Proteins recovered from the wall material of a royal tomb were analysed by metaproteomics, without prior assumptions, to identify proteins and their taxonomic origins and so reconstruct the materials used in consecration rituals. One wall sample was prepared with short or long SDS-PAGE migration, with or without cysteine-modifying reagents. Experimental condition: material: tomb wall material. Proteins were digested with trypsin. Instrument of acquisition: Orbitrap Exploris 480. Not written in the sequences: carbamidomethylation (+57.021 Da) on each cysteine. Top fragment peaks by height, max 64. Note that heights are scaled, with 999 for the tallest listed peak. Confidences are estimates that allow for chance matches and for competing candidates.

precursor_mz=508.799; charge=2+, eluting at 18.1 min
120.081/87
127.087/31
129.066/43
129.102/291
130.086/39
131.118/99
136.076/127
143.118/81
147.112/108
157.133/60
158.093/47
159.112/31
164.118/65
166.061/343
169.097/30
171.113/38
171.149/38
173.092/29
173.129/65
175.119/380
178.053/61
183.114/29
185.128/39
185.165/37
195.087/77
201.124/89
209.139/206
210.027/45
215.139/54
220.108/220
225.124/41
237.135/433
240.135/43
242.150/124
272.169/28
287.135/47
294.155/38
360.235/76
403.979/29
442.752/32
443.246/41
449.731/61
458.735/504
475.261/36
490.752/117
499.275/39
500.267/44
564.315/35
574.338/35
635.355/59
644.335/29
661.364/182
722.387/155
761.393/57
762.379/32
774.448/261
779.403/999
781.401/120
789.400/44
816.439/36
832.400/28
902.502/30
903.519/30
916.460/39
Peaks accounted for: y1 +R = 175.119, y3 +GK = 360.235, y4 +D = 475.261, y5 +V = 574.338, y6 +S = 661.364, y7 +L = 774.448, y8 +Q = 902.502, b2 +IQ = 242.150, y1-NH3 = 158.093, y6-NH3 = 644.335, y8-H2O(2+) = 442.752, y8-NH3(2+) = 443.246, b2-NH3 = 225.124
First choice: IQLSVDGKR as its M+1 isotope - confident, 99%
PTMs: none
Elemental formula: C43H78N14O14
Explained intensity: 19%
Backbone bonds with an ion: 7 of 8
Measured neutral mass: 1015.583 Da (M+1 peak)
Order taken from the database: G7-K8